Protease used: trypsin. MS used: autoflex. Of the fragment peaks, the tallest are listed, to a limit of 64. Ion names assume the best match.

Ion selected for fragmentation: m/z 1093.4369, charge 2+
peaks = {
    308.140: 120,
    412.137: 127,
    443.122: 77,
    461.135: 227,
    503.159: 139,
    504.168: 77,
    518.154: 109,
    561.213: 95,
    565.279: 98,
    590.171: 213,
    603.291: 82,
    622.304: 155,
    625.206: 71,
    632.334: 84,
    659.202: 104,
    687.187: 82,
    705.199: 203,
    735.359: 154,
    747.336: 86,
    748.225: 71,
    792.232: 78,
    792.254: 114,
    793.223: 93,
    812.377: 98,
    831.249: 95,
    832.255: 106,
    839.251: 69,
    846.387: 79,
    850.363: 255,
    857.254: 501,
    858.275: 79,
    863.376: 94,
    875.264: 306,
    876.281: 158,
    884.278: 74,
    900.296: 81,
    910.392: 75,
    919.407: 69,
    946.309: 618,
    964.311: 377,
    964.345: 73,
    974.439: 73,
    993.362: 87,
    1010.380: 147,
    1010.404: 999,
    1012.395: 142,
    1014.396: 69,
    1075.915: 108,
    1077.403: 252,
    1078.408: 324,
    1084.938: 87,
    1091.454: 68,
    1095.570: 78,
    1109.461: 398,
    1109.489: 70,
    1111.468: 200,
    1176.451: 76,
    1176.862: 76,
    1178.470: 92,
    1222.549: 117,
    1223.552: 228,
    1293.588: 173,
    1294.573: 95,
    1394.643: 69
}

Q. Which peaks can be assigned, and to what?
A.
b3-H2O 443.122
b3 461.135
EEED internal 503.159
b4 590.171
y6-H2O 603.291
b5-H2O 687.187
b5 705.199
y7 735.359
b6 792.232
y8 850.363
y16(2+) 863.376
b7-H2O 875.264
b8-H2O 946.309
b8 964.311
y9-NH3 993.362
y9 1010.404
b9 1077.403
b9+i 1078.408
prec-NH3(2+) 1084.938
y10-H2O 1091.454
y10 1109.461
b10 1176.451
y11 1222.549
y12 1293.588
y13 1394.643

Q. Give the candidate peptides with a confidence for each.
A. (ac)-C(cam)EEEDSTALVC(cam)DNGSGLC(cam)K [very strong, 99%]

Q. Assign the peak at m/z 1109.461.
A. The ion observed at m/z 1109.461 is y10. It represents the last 10 residues (VCDNGSGLCK), charge 1+.

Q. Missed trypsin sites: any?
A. No, none.